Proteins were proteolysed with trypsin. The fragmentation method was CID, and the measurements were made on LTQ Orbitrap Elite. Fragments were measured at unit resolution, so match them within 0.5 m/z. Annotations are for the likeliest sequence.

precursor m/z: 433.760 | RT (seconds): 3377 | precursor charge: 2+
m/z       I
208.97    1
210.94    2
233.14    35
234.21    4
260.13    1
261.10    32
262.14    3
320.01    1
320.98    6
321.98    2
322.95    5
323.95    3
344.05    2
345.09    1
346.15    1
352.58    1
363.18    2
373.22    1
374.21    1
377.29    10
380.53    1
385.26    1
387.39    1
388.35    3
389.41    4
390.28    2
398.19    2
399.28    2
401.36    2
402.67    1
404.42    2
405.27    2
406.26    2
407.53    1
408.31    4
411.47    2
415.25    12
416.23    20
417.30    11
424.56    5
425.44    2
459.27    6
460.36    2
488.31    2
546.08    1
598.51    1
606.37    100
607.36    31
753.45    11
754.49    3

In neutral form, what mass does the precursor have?
Evaluating 2 × (m/z − 1.00728) gives 865.505 Da.

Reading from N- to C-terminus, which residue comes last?
Lysine, i.e. K.

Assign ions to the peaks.
mz,ion
233.14,a2
261.10,b2
377.29,y6²⁺
388.35,y3
408.31,b3
459.27,y4
460.36,y4+i
606.37,y5
753.45,y6
754.49,y6+i

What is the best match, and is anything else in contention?
IFFAQLK (99%)

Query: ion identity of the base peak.
Ion y5 is the peak at m/z 606.37: the last 5 residues (FAQLK), charge 1+.

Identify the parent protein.
PTS system glucose-specific transporter subunit IIBC (ptsG_2, A0AAX3GYH9), residues 254 to 260; number of other genes with the same peptide: 4.

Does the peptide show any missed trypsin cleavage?
There are none.

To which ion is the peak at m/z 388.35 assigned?
m/z 388.35 = y3; the last 3 residues (QLK), charge 1+.